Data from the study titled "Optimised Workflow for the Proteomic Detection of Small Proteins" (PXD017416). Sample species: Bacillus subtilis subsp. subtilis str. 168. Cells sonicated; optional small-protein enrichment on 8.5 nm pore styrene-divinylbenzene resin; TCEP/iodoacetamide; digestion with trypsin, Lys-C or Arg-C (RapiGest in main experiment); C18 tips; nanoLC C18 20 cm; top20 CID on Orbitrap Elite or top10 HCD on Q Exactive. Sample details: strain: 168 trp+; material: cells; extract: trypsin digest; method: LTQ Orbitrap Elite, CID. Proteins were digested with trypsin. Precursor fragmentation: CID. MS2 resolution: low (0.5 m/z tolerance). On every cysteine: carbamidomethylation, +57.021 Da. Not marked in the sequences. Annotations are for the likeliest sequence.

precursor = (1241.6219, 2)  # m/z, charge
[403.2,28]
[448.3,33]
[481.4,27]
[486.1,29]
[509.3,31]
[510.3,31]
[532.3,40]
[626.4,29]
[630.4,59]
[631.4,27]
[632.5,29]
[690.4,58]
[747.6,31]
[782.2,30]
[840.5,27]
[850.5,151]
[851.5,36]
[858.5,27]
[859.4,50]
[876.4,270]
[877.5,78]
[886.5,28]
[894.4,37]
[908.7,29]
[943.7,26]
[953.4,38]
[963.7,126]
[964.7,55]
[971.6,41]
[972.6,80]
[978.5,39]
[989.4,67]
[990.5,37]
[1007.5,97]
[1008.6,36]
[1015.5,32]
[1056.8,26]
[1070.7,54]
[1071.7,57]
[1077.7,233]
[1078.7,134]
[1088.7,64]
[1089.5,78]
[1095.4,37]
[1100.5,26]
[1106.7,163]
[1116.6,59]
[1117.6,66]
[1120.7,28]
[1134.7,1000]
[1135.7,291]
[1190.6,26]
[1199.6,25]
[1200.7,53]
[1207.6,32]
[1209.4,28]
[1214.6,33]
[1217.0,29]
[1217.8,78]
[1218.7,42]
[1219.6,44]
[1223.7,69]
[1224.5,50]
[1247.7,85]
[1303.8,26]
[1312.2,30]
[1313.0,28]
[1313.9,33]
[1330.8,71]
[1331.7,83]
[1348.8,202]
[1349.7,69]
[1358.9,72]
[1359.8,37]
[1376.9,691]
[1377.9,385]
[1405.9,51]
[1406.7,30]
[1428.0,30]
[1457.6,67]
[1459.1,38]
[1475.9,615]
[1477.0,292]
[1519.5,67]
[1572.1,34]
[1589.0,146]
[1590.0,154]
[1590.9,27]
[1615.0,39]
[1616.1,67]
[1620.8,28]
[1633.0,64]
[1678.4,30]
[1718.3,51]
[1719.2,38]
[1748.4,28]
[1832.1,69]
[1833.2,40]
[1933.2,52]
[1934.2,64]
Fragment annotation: y4 448.3; b5-18 532.3; y6 690.4; y7 850.5; y7+i 851.5; b8-18 876.4; y8 963.7; y8+i 964.7; b9 1007.5; b9+i 1008.6; y9 1077.7; y9+i 1078.7; b10-18 1088.7; b10-17 1089.5; b10 1106.7; y10-18 1116.6; y10-17 1117.6; y10 1134.7; y10+i 1135.7; a11 1207.6; y11 1247.7; b12-18 1330.8; b12-17 1331.7; b12 1348.8; b12+i 1349.7; y12 1376.9; y12+i 1377.9; b13 1405.9; b13+i 1406.7; y13 1475.9; y13+i 1477.0; y14 1589.0; y14+i 1590.0; b15 1633.0; y16 1832.1; y16+i 1833.2; y17 1933.2; y17+i 1934.2
Candidates:
1. EYGLSTNEIVELGNLCELTSLK (very high)
Molecular formula: C107H176N26O39S; Monoisotopic mass: 2481.2309 Da; Bond coverage: 12 of 21; Taxon: Bacillus subtilis; Neutral mass: 2481.229 Da; Order not shown by the fragments: E1-S5, N7-E8, E17-L18, T19-K22